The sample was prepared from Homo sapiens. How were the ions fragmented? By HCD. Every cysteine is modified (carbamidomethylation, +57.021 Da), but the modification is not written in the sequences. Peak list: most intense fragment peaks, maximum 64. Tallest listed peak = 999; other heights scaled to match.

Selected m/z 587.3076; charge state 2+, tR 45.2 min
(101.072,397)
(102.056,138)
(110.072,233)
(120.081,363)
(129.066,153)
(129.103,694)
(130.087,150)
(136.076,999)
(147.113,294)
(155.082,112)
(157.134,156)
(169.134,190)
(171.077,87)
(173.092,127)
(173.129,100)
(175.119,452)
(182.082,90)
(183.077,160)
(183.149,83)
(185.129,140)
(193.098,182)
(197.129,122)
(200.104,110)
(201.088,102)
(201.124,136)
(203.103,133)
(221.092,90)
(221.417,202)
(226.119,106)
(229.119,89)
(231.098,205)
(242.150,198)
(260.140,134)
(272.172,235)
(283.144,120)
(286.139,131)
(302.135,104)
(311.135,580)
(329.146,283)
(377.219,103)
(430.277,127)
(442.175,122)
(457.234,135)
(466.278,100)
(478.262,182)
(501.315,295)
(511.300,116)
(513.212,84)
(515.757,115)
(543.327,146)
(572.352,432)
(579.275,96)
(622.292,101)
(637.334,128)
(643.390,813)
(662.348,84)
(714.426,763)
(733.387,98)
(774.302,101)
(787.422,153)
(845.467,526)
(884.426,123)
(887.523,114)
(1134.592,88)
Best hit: EAQMAAAAALAR (secure)
Formula: C48H84N16O16S
Calculated monoisotopic mass: 1172.5972 Da
Backbone bonds with an ion: 8 of 11
From protein: UBX domain-containing protein 6 (UBXN6, Q9BZV1)
Residues: 51-62
Measured neutral mass: 1172.601 Da
Annotated peaks: imm Q at 101.072; a1+ at 102.056; a2+ at 173.092; y1+ at 175.119; b2-H2O+ at 183.077; b2+ at 201.088; b3-H2O+ at 311.135; b3+ at 329.146; y4+ at 430.277; b4-H2O+ at 442.175; y5+ at 501.315; b5-H2O+ at 513.212; y6+ at 572.352; y7+ at 643.390; y8+ at 714.426; y9+ at 845.467